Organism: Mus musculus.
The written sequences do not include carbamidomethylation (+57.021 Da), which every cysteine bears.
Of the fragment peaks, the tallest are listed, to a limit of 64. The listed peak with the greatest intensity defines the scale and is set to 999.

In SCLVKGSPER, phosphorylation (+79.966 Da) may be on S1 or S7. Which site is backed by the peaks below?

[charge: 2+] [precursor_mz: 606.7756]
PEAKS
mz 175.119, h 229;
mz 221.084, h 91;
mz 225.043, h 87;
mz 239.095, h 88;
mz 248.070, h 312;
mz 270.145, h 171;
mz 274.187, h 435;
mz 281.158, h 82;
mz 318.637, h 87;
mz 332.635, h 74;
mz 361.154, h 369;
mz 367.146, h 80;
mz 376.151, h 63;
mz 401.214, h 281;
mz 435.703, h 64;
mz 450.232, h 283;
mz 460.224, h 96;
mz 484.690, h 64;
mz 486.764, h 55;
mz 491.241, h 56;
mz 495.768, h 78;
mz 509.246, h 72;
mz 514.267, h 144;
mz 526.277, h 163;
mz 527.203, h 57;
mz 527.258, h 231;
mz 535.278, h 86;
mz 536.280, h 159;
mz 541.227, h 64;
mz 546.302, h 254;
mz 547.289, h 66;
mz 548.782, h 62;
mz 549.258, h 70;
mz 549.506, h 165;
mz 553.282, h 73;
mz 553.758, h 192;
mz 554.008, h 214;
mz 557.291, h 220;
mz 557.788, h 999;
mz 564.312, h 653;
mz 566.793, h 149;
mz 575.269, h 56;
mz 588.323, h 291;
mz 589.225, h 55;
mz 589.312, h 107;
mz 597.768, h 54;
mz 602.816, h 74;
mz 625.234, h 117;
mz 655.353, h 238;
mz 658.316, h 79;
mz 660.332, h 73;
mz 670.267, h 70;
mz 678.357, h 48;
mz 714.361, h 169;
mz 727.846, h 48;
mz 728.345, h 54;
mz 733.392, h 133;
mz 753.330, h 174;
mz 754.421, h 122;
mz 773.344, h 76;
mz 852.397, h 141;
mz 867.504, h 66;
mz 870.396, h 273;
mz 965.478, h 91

The modification is placed on S7, which gives SCLVKGS[Phospho]PER. Fits S7, not S1: b2 at 248.070, b3 at 361.154 and b5 at 588.323.

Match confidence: 0.99
Annotated peaks:
175.119,y1
248.070,b2
361.154,b3
401.214,y3
460.224,b4
514.267,y9-98^2
527.258,y5-98
557.788,prec-98^2
588.323,b5
597.768,prec-18^2
625.234,y5
655.353,y6-98
714.361,b7-98
753.330,y6
754.421,y7-98
852.397,y7
867.504,y8-98
965.478,y8